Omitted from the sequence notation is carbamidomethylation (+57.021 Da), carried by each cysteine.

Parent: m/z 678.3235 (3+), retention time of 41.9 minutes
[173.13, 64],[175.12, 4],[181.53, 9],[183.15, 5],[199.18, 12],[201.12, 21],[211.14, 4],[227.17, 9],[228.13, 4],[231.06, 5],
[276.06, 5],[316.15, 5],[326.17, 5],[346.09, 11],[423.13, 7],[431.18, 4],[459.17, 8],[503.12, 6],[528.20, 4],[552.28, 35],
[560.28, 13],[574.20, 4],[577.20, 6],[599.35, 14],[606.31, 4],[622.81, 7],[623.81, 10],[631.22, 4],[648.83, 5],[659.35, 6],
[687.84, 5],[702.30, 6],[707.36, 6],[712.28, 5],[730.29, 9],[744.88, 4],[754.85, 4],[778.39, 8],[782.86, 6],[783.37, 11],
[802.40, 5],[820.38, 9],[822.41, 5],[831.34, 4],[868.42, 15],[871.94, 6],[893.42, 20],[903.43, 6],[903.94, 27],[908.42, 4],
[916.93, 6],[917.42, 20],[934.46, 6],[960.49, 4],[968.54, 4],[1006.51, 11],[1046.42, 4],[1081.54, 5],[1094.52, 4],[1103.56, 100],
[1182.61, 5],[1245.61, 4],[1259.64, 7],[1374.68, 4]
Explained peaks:
ion	m/z
y(5)	606.31
y(6)	707.36
y(7)	778.39
y(8)	893.42
y(9)	1006.51
y(10)	1103.56
y(10)^2+	552.28
y(12)	1259.64
y(13)	1374.68
y(13)^2+	687.84
y(17)^2+	916.93
b(2)	201.12
b(3)	316.15
b(4)	431.18
b(8)	831.34
y(17)-17^2+	908.42
b(5)-18	528.20
a(2)	173.13
internal PL-28	183.15
internal PL	211.14
internal DD	231.06
internal PLD	326.17
internal DDD	346.09
internal LDDD	459.17
Suggested sequence: SLDDDLDGVPLDATEDSKK - 0.99
Molecular formula: C84H137N21O37 | Theoretical neutral mass: 2031.9484 Da | Matched intensity: 54% | Bonds covered: 12 of 18 | From protein: U2 snRNP-associated SURP motif-containing protein (U2SURP, O15042) | Residues: 731-749 | Organism: Homo sapiens | Neutral mass: 2031.949 Da

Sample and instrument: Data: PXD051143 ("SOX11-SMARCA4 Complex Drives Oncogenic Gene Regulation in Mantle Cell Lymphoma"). Sample origin: Homo sapiens. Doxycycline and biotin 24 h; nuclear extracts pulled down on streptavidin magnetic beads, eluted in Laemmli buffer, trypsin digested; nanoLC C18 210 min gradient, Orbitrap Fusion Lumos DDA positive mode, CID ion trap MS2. Digest: trypsin. Fragment spectra were generated by HCD and measured on Orbitrap Fusion Lumos.